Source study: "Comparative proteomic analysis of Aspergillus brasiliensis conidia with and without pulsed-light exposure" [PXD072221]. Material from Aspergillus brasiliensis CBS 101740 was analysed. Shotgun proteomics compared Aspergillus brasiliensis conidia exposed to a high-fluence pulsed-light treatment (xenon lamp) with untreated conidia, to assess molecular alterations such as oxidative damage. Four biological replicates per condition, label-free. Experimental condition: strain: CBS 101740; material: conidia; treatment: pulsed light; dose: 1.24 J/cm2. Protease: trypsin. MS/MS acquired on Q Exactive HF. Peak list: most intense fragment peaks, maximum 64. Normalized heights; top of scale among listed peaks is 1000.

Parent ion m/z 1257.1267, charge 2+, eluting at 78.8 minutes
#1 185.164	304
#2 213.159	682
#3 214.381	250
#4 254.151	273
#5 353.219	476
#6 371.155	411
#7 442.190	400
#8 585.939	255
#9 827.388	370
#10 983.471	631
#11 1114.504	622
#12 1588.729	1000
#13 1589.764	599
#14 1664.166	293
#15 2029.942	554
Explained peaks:
- y(7), 827.388
- y(9), 983.471
- y(10), 1114.504
- y(14), 1588.729
- y(19), 2029.942
- b(2), 213.159
- a(2), 185.164
- PSAD internal, 371.155
- PSADA internal, 442.190
Best hit: VIISAPSADAPMFVMGVNNTSYTK
Confidence in the match: 90%
Also possible: none
Modified residues: none | Precursor mass error: +1.9 ppm | Bonds covered: 6 of 23 | From protein: Glyceraldehyde-3-phosphate dehydrogenase (ASPBRDRAFT_196232, A0A1L9UKG1) | Position in protein: 118-141 | Order taken from the database: V1-I2, I3-A5, P6-A10, P11-V14, G16-V17, N18-K24